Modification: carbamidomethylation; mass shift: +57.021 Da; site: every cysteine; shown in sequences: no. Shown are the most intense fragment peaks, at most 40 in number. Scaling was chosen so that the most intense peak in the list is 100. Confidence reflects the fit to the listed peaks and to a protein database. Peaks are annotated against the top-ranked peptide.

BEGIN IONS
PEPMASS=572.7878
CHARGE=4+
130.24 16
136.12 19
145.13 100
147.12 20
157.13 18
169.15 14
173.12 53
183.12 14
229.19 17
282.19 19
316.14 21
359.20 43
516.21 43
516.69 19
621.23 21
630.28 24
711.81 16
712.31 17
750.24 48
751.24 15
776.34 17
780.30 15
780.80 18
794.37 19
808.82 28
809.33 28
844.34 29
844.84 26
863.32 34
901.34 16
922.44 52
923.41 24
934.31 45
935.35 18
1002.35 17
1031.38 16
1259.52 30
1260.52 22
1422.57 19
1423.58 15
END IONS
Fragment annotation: 147.12 = y1; 359.20 = y3; 922.44 = y8; 1259.52 = y11; 1422.57 = y12; 711.81 = y12^2; 809.33 = y14^2; 844.34 = y15^2; 901.34 = y16^2; 1002.35 = y18^2; 173.12 = b2; 145.13 = a2; 630.28 = y11^2 or y17^3; 780.30 = y13^2 or b15-H2O^2; 136.12 = Imm-Y; 923.41 = y8 iso1; 1260.52 = y11 iso1; 1423.58 = y12 iso1
Best hit: TALDSLAGHYSSYPNRPVPDK (prob. 0.99)
Calculated mass: 2287.1233 Da
Intensity explained: 52%
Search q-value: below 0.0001
Precursor neutral mass: 2287.122 Da
Order not shown by the fragments: T1-A2, D4-S5, G8-H9, S11-Y13, P14-V18, P19-D20

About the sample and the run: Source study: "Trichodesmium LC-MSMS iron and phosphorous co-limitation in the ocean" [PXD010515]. Species sampled: Trichodesmium erythraeum IMS101. Cleavage enzyme: trypsin. Instrument for these spectra: Orbitrap Fusion. Fragment tolerance: 0.5 m/z.